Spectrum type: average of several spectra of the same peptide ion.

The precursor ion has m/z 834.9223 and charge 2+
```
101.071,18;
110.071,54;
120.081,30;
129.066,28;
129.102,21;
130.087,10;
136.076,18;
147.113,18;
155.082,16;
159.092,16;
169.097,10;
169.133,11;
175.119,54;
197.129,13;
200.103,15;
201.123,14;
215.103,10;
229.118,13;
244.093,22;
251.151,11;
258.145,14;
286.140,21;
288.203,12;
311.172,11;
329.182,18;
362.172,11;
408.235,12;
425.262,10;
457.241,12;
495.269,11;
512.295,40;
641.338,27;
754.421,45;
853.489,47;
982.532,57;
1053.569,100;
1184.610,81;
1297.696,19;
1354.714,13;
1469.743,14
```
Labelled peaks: [(175.119, "y1"), (288.203, "y2"), (425.262, "y3"), (512.295, "y4"), (641.338, "y5"), (754.421, "y6"), (853.489, "y7"), (982.532, "y8"), (1053.569, "y9"), (1184.610, "y10"), (1297.696, "y11"), (1354.714, "y12"), (1469.743, "y13"), (129.066, "b2"), (200.103, "b3"), (408.235, "y3-NH3"), (495.269, "y4-NH3"), (101.071, "a2"), (201.123, "EV-CO internal"), (229.118, "EV internal"), (244.093, "AN[Deamidated]G internal"), (251.151, "HI internal"), (286.140, "N[Deamidated]GL internal"), (110.071, "imm(H)")]
Putative peptide: GAAN[Deamidated]GLMAEVLESHIR - very high
Modified residues: deamidation on N4 | Calculated monoisotopic mass: 1667.8301 Da | Intensity explained: 76% | Backbone bonds with an ion: 14 of 15 | Species: Escherichia coli | Order not shown by the fragments: G1-A2

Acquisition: The material is from Escherichia coli. Fragment ions were generated by HCD.